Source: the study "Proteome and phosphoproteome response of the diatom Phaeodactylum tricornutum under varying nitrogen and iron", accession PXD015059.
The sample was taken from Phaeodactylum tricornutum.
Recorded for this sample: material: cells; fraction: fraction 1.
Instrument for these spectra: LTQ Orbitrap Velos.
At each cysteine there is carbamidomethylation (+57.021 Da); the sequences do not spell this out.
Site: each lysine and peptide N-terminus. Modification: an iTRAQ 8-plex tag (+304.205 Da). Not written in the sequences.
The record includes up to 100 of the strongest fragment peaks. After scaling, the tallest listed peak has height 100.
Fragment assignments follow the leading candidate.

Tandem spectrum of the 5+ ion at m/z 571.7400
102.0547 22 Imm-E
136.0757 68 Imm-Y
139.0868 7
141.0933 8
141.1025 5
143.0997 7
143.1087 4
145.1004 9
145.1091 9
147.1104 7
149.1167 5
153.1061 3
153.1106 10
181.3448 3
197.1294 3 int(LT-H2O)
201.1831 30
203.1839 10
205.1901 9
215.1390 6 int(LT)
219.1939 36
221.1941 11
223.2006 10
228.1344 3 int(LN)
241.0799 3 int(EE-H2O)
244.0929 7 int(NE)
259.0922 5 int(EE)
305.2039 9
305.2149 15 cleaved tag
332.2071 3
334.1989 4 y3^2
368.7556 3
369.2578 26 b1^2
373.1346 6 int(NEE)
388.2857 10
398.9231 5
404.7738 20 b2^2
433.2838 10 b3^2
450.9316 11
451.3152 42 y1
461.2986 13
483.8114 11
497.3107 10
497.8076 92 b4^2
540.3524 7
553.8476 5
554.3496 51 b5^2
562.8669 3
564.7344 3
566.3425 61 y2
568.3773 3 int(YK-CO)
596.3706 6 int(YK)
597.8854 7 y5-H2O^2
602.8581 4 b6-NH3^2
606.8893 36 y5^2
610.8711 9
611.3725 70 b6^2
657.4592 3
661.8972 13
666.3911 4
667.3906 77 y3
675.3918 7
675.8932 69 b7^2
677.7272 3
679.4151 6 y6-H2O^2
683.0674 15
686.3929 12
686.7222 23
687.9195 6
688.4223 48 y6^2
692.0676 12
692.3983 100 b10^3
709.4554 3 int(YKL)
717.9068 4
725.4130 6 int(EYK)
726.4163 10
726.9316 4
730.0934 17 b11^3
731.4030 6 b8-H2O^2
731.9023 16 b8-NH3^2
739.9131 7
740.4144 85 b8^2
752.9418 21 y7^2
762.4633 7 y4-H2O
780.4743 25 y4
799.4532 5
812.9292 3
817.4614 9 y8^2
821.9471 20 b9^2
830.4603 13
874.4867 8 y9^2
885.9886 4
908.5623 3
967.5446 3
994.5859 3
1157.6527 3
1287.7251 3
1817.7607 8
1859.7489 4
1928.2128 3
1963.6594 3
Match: KAGELNEEYKLTDK (near certain)
PTMs: only the fixed ones
Molecular formula: C99[13C]28H212N30[15N]4O38
Theoretical neutral mass: 2853.6523 Da
Precursor error: +4.0 ppm
Intensity explained: 70%
Bonds covered: 13 of 13